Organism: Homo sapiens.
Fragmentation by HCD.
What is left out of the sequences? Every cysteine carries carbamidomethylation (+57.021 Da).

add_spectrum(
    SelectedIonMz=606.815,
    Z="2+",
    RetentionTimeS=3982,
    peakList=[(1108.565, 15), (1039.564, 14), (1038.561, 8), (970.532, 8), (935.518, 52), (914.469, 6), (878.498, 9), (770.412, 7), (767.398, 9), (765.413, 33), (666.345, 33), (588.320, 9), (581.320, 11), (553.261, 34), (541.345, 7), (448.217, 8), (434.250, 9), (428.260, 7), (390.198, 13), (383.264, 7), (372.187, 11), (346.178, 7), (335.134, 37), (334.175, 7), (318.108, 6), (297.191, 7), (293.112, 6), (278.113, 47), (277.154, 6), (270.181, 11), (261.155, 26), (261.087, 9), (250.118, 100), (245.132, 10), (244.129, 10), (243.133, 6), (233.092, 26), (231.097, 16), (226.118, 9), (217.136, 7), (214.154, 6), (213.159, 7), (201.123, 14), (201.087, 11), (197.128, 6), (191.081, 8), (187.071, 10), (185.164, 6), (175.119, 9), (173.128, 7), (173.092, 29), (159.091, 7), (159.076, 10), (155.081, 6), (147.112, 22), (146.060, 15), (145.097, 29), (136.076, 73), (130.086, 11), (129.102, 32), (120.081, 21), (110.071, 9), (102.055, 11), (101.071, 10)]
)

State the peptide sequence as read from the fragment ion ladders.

The precursor at m/z 606.815, charge 2+, has a neutral mass of 1211.615 Da.

y ions: C-terminus first, starting mass water plus a proton (19.018):
y1 147.112: +128.094 = K
y2 261.155: +114.043 = N
y3 390.198: +129.043 = E
y4 553.261: +163.063 = Y
y5 666.345: +113.084 = L/I
y6 765.413: +99.068 = V
y7 878.498: +113.085 = L/I
y8 935.518: +57.020 = G
From: last y ion; to: whole peptide (MH+); difference: 277.10 = possibly N + Y (order not shown)

b series, N-terminal residue first, counted from a proton (1.007):
b2 278.113: +277.106 = possibly N + Y (order not shown)
b3 335.134: +57.021 = G
b4 448.217: +113.083 = L/I

Putting the steps together: <gap 277.106>GLVLYENK. This is not a full sequence. L stands for leucine or isoleucine, which have the same mass.

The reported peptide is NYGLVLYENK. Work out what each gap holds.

NY accounts for the 277.106 gap (calc. 277.106).
The peptide's calculated mass is 1211.619 Da.

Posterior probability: 0.99
Fragment assignments: 102.055 -> E immonium; 129.102 -> y1-18; 130.086 -> y1-17; 136.076 -> Y immonium; 147.112 -> y1; 185.164 -> internal LV-28; 213.159 -> internal LV; 244.129 -> y2-17; 250.118 -> a2; 261.087 -> b2-17; 261.155 -> y2; 270.181 -> internal GLV; 277.154 -> internal LY; 278.113 -> b2; 293.112 -> internal YE; 318.108 -> b3-17; 334.175 -> internal YGL; 335.134 -> b3; 372.187 -> y3-18; 383.264 -> internal GLVL; 390.198 -> y3; 448.217 -> b4; 553.261 -> y4; 666.345 -> y5; 765.413 -> y6; 878.498 -> y7; 935.518 -> y8